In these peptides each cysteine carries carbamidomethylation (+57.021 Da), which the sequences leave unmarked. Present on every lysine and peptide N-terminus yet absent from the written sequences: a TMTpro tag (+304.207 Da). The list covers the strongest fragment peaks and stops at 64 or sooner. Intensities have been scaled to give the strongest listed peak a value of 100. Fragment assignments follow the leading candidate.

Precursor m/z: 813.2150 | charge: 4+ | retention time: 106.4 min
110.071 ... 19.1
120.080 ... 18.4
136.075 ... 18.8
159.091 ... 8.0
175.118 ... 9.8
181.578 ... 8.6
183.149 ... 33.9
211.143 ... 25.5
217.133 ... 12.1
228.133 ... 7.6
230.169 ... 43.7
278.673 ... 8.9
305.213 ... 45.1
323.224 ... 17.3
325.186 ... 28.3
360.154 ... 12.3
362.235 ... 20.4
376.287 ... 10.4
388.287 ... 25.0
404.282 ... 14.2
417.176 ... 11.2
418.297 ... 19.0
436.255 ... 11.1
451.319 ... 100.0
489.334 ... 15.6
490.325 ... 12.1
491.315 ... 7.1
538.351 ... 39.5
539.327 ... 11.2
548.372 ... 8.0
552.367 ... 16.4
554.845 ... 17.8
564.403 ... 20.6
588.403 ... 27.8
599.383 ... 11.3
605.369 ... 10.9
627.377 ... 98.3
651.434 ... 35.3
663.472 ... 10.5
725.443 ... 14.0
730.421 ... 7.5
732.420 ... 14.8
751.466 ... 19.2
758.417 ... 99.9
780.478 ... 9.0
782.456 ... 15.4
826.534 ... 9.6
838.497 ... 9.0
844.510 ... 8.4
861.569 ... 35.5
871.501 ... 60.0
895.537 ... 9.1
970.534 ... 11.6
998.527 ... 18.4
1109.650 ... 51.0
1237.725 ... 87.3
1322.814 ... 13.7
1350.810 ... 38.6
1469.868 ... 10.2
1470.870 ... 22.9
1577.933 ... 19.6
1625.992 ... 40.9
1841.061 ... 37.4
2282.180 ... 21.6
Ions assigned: {"imm Y": 136.075, "intact tag": 305.213, "internal PIN": 325.186, "b1": 362.235, "y1": 451.319, "y2": 564.403, "a4": 599.383, "b4": 627.377, "y3": 663.472, "a5": 730.421, "internal PDSK": 732.420, "b5": 758.417, "y4": 826.534, "b6": 871.501, "y7": 1109.650, "y11": 1841.061}
Candidate peptides:
1. GPPAMLPINVDPDSKPGEYVLK, 0.90
Modifications: only the fixed ones
Molecular formula: C130[13C]21H244N28[15N]6O41S
Calculated mass: 3248.8301 Da
Mass error: +0.3 ppm
Protein match: Protein furry homolog (Fry, E9Q8I9)
Position in protein: 47-68
Apparently also in the isolation window: IAVYSCPFDGMITETK [z=3] - b2 489.334, y2 552.367, b3 588.403, b4 751.466, y4 782.456, b5 838.497, y5 895.537, b6 998.527

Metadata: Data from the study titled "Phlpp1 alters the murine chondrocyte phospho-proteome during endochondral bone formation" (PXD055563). Species: Mus musculus. The protease used was trypsin. The instrument was Orbitrap Fusion Lumos.